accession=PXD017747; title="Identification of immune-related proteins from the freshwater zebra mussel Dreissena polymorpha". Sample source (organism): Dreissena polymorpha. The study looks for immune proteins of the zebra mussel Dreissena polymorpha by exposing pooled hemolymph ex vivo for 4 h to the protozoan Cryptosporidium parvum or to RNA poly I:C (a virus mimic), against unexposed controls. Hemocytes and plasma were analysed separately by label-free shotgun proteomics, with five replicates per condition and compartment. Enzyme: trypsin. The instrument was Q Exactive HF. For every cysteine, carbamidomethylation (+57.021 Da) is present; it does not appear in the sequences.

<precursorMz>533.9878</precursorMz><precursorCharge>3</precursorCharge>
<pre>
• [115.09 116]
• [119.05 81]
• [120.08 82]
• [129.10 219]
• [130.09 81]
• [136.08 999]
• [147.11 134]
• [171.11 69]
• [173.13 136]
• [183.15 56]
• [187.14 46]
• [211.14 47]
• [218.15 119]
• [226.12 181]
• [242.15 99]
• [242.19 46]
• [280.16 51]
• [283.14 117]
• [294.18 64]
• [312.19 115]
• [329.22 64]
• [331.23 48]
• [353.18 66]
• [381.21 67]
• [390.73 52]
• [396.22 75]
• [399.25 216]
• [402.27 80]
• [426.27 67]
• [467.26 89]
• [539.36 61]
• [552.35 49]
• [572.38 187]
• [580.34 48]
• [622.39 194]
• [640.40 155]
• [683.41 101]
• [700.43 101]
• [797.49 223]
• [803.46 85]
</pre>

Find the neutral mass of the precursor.
It is 1598.942 Da, since (m/z − 1.00728) × 3 gives that value.

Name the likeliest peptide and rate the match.
* KLSPLTYPQGLALAK (prob. 99%)

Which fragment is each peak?
- 147.11: y(1)+
- 218.15: y(2)+
- 331.23: y(3)+
- 402.27: y(4)+
- 572.38: y(6)+
- 700.43: y(7)+
- 797.49: y(8)+
- 399.25: y(8)++
- 242.19: b(2)+
- 329.22: b(3)+
- 426.27: b(4)+
- 539.36: b(5)+
- 640.40: b(6)+
- 803.46: b(7)+
- 129.10: y(1)-H2O+
- 130.09: y(1)-NH3+
- 683.41: y(7)-NH3+
- 390.73: y(8)-NH3++
- 312.19: b(3)-NH3+
- 622.39: b(6)-H2O+
- 171.11: internal GL
- 183.15: internal PL-CO
- 211.14: internal PL
- 226.12: internal PQ
- 242.15: internal GLA
- 283.14: internal PQG
- 396.22: internal PQGL
- 467.26: internal PQGLA
- 580.34: internal PQGLAL
- 136.08: imm(Y)

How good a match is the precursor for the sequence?
Theoretical m/z 533.9871; mass error +1.2 ppm.

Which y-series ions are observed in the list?
y1, y2, y3, y4, y6, y7 and y8.

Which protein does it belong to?
Uncharacterized protein (DPMN_034736, A0A9D4M814), residues 133 to 147.

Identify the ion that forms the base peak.
The peak at m/z 136.08 comes from imm(Y), that is, the immonium ion of tyrosine.